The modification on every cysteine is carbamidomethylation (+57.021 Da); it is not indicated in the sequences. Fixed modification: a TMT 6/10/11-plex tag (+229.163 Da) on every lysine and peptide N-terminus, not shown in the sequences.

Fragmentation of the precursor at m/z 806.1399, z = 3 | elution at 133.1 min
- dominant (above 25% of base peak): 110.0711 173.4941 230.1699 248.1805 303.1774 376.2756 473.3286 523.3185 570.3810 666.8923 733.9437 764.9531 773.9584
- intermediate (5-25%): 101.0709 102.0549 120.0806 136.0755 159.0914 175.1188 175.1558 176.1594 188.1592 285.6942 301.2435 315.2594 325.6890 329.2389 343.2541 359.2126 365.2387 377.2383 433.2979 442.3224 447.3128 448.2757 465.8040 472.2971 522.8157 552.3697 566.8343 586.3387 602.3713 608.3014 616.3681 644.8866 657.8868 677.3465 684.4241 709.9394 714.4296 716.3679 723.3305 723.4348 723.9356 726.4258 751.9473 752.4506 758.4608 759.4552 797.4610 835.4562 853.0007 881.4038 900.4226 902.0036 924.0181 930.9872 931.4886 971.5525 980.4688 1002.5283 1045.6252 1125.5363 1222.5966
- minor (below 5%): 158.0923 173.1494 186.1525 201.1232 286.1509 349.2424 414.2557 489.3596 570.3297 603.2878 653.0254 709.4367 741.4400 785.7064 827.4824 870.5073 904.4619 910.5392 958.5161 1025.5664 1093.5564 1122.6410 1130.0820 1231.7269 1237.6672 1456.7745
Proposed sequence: EITKDSVTLTWNPPK (very high, 99%)
Mods: only the fixed ones | Chemical formula: C102[13C]12H185N22[15N]3O31 | Precursor error: -0.1 ppm | Observed mass: 2415.398 Da | Stretches of unproven order: T3-K4
Fragment matches: 376.2756 (y1); 473.3286 (y2); 570.3810 (y3); 285.6942 (y3 2+); 684.4241 (y4); 870.5073 (y5); 971.5525 (y6); 359.2126 (b1); 472.2971 (b2); 465.8040 (b4 2+); 1045.6252 (b5); 523.3185 (b5 2+); 566.8343 (b6 2+); 1231.7269 (b7); 616.3681 (b7 2+); 666.8923 (b8 2+); 723.4348 (b9 2+); 773.9584 (b10 2+); 924.0181 (b12 2+); 552.3697 (y3-H2O); 657.8868 (b8-H2O 2+); 714.4296 (b9-H2O 2+); 764.9531 (b10-H2O 2+); 201.1232 (int(VT)); 102.0549 (imm. E); 159.0914 (imm. W); 230.1699 (cleaved tag); 723.9356 (b9 2+ iso1)

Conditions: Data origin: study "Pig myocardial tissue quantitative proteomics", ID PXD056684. The biological material was derived from Sus scrofa domesticus. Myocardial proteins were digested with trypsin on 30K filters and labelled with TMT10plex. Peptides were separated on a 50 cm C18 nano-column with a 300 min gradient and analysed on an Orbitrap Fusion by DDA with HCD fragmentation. Conditions of this sample: strain: Large White; material: myocardial tissue. Proteolysis: trypsin. Acquired on Orbitrap Fusion with HCD.